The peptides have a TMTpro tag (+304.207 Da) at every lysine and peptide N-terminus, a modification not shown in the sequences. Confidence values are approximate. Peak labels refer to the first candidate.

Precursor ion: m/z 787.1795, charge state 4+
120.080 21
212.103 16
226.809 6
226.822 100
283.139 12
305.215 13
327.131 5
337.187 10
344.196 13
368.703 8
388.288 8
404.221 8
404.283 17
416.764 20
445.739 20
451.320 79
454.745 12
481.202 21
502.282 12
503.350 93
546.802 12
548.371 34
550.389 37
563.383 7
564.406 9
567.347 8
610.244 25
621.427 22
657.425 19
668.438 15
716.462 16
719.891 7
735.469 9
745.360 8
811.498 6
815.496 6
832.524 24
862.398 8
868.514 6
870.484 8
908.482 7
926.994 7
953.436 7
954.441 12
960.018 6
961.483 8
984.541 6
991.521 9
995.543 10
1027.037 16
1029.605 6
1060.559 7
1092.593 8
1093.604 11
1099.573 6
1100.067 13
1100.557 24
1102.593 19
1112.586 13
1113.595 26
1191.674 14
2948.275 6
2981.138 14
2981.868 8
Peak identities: 451.320 = y1, 550.389 = y2, 621.427 = y3, 735.469 = y4, 832.524 = y5, 416.764 = y5²⁺, 908.482 = b6, 1191.674 = b9, 926.994 = b15²⁺, 991.521 = b16²⁺, 1027.037 = b17²⁺, 815.496 = y5-NH3, 283.139 = internal-PNA, 120.080 = imm(F), 305.215 = tag ion
Leading candidate: QVGM(+15.99)ATLAVPIHNAEEAFNPNAVK
How sure: 95%
Next best: -
Modified residues: oxidation on M4
Formula: C127[13C]14H227N33[15N]4O41S
Monoisotopic mass: 3144.6887 Da
Backbone bonds with an ion: 10 of 23
Precursor neutral mass: 3144.689 Da
Order taken from the database: Q1-T6, L7-V9, P10-E15, F18-N19

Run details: Proteins were cut into peptides with trypsin. The peptides were measured on Orbitrap Fusion Lumos.